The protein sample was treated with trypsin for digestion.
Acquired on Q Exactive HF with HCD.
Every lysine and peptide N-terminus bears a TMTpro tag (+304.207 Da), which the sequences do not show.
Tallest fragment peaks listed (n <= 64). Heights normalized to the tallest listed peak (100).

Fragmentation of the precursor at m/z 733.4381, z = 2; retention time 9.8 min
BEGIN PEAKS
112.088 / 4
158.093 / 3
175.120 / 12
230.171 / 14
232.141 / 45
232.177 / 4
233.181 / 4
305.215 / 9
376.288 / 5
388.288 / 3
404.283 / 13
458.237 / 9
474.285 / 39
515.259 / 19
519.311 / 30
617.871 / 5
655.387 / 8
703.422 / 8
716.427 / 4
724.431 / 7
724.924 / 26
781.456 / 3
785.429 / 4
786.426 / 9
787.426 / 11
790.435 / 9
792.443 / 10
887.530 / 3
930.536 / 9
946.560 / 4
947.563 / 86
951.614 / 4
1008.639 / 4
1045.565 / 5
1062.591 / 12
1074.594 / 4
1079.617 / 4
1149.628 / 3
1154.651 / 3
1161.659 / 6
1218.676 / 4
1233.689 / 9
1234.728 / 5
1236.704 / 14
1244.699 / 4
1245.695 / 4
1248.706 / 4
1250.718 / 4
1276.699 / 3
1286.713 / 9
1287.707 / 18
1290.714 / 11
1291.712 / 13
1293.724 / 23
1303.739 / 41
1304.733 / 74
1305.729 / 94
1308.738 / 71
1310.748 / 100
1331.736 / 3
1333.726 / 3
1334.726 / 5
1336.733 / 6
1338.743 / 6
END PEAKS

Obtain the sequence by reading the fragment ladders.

The neutral mass of the precursor (m/z 733.4381, 2+) is 1464.862 Da.

The y ladder begins at 19.018 (water plus a proton) and is read from the C-terminus:
y1 175.120: +156.102 = R
y2 232.141: +57.021 = G
y4 458.237: +226.096 = a gap, perhaps E + P
y5 515.259: +57.022 = G
y6 947.563: +432.304 = K(+304.21)
y7 1062.591: +115.028 = D
Difference between MH+ and the last y ion: 403.28 = V with the terminal +304.21

b fragments, read from the N-terminus, starting with one proton (1.007):
b1 404.283: +403.276 = V with the terminal +304.21
b2 519.311: +115.028 = D
b3 951.614: +432.303 = K(+304.21)
b4 1008.639: +57.025 = G
b6 1234.728: +226.089 = a gap, perhaps E + P
From the last b ion to the whole peptide (MH+ - H2O): 213.13 = a gap, perhaps G + R, or N + V

So far the sequence reads VDKG<gap 226.089>GR, with masses in place of the unread parts.

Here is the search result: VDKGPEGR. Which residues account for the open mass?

PE weighs 226.095, for the gap of 226.089.
Calculated mass 1464.855 Da; observed 1464.862 Da.

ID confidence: high
Fragment assignments: 947.563 (y6) | 232.141 (y2) | 474.285 (y6^2) | 519.311 (b2) | 724.924 (precursor-NH3^2) | 515.259 (y5) | 404.283 (b1) | 175.120 (y1) | 1062.591 (y7) | 930.536 (y6-NH3) | 305.215 (cleaved tag) | 458.237 (y4) | 724.431 (precursor-H2O^2) | 1234.728 (b6) | 1045.565 (y7-NH3) | 617.871 (b6^2) | 376.288 (a1) | 951.614 (b3) | 1008.639 (b4) | 716.427 (KGPE internal) | 112.088 (Imm-R-NH3) | 158.093 (y1-NH3)